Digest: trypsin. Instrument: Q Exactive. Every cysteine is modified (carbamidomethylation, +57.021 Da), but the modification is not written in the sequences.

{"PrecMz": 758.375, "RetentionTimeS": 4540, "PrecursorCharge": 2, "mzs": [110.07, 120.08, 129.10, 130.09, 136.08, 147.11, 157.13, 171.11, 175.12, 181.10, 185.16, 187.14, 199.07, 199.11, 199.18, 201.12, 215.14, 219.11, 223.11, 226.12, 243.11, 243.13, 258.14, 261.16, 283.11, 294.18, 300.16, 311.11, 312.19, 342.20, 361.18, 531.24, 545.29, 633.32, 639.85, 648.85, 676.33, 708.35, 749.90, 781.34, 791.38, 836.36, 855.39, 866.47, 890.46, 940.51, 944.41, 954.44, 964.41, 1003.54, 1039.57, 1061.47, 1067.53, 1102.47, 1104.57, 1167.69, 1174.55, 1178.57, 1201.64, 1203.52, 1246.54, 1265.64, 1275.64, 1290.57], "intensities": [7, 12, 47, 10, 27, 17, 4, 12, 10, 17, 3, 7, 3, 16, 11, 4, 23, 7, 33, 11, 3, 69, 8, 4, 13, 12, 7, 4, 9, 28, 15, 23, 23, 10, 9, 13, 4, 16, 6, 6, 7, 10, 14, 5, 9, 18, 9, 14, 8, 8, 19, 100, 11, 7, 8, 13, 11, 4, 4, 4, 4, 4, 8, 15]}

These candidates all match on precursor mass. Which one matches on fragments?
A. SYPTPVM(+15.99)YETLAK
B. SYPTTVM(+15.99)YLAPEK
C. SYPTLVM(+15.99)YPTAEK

Option: C; peptide: SYPTLVM(+15.99)YPTAEK.

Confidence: 99%
Peak labels:
mz,ion
129.10,y1-18
130.09,y1-17
136.08,imm Y
147.11,y1
223.11,a2
258.14,y2-18
294.18,PTL-18 internal
312.19,PTL internal
545.29,y5
633.32,y11(2+)
708.35,y6
855.39,y7
890.46,y8-64
1003.54,y9-64
1201.64,y11-64
1265.64,y11